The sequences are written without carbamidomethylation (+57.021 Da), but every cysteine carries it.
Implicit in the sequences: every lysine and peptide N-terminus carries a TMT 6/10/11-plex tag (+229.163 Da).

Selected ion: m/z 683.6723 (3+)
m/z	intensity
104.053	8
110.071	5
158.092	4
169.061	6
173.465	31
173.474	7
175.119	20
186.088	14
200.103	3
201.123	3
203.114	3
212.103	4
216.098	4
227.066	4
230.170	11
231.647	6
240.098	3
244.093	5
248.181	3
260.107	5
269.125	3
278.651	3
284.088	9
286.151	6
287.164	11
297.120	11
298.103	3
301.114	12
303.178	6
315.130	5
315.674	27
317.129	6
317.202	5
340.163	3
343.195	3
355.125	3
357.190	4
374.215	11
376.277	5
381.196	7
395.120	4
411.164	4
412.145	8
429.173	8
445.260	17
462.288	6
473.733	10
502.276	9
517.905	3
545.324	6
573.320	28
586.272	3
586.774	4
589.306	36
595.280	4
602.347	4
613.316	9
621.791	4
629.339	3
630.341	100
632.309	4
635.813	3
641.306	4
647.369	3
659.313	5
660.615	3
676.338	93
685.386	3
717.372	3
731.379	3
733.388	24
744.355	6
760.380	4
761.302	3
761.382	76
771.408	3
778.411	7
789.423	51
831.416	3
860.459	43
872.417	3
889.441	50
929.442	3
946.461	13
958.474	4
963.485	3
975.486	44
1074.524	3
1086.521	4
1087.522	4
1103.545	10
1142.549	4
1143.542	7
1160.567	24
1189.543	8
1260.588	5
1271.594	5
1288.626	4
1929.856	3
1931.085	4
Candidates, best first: {"SQQGMQGQDALSSQAQR": "confident, 99%"}
Elemental formula: C78[13C]4H138N27[15N]O31S; Theoretical neutral mass: 2047.9908 Da; Intensity explained: 76%; Bonds covered: 16 of 16; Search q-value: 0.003; Observed mass: 2047.995 Da; Cleavage: one end was not made by the enzyme; Residues whose order the peaks leave open: none
Assignments: imm M at 104.053; y1-NH3 at 158.092; y1 at 175.119; int(QG) at 186.088; int(QA) at 200.103; int(LS) at 201.123; int(SQ) at 216.098; cleaved tag at 230.170; int(QD) at 244.093; int(MQ) at 260.107; y2-NH3 at 286.151; int(GQD) at 301.114; y2 at 303.178; int(QDA) at 315.130; int(QGM) at 317.129; b1 at 317.202; y3-NH3 at 357.190; y3 at 374.215; int(QGQD) at 429.173; b2 at 445.260; y4 at 502.276; a3 at 545.324; b3 at 573.320; y5 at 589.306; a4 at 602.347; b4-NH3 at 613.316; b4 at 630.341; y12-H2O^2+ at 635.813; y6-NH3 at 659.313; y6 at 676.338; a5 at 733.388; b5-NH3 at 744.355; b5 at 761.382; y7-H2O at 771.408; y7 at 789.423; y8 at 860.459; b6-NH3 at 872.417; b6 at 889.441; b7-NH3 at 929.442; b7 at 946.461; y9 at 975.486; b8 at 1074.524; y10-NH3 at 1086.521; y10-NH3 M+1 at 1087.522; y10 at 1103.545; y11-H2O at 1142.549; y11-NH3 at 1143.542; y11 at 1160.567; b9 at 1189.543; b10 at 1260.588; y12-NH3 at 1271.594; y12 at 1288.626

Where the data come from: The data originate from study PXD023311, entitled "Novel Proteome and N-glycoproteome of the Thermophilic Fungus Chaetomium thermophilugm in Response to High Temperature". The sample was taken from Thermochaetoides thermophila. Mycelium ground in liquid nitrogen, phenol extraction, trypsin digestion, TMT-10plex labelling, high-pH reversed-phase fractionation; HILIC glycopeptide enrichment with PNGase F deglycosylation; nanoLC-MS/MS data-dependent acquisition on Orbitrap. The sample: strain: CGMCC 3.17990; material: mycelium; medium: CCM medium; time: 3 days growth; temperature: 30, 50 and 55 °C mixed in one TMT set; fraction: 1. The proteins had been digested by trypsin. The fragmentation method was HCD, and the measurements were made on Q Exactive Plus.